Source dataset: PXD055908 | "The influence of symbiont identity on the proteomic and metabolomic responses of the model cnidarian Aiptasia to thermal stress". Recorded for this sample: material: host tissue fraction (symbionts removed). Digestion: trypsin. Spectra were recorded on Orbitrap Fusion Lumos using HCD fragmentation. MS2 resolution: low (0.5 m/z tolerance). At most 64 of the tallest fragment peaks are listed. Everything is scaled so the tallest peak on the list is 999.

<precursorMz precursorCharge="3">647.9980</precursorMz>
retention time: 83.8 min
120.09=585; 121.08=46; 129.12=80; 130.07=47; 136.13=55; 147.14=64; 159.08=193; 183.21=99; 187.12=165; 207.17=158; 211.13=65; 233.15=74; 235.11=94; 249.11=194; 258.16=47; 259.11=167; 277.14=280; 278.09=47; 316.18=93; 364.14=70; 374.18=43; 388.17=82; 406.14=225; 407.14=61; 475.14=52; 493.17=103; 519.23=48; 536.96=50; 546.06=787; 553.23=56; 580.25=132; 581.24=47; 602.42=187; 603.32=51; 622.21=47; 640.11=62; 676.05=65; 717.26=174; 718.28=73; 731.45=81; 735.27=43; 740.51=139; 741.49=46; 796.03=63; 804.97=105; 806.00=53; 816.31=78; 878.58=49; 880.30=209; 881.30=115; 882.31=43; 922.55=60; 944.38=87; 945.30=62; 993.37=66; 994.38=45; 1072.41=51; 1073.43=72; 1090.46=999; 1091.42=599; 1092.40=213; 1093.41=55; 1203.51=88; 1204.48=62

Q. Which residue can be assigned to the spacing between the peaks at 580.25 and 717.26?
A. Measured gap 137.01 versus residue mass 137.06: a match to histidine (H).

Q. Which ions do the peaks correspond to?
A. 147.14 y1 +K, 493.17 y4 +AFQ, 580.25 y5 +S, 717.26 y6 +H, 880.30 y7 +Y, 993.37 y8 +I, 1090.46 y9 +P, 546.06 y9^2, 1203.51 y10 +L, 602.42 y10^2, 676.05 y11^2 +F, 740.51 y12^2 +E, 804.97 y13^2 +E, 878.58 y14^2 +F, 187.12 b2 +VS, 1073.43 y9-NH3, 731.45 y12-H2O^2, 159.08 a2, 120.09 imm(F), 136.13 imm(Y), 581.24 y5 13C, 718.28 y6 13C, 881.30 y7 13C, 994.38 y8 13C, 1091.42 y9 13C, 1204.48 y10 13C

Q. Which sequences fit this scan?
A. VSFEEFLPIYHSAFQK
How sure: near certain

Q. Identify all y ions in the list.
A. y1, y4, y5, y6, y7, y8, y9, y10, y11, y12, y13 and y14.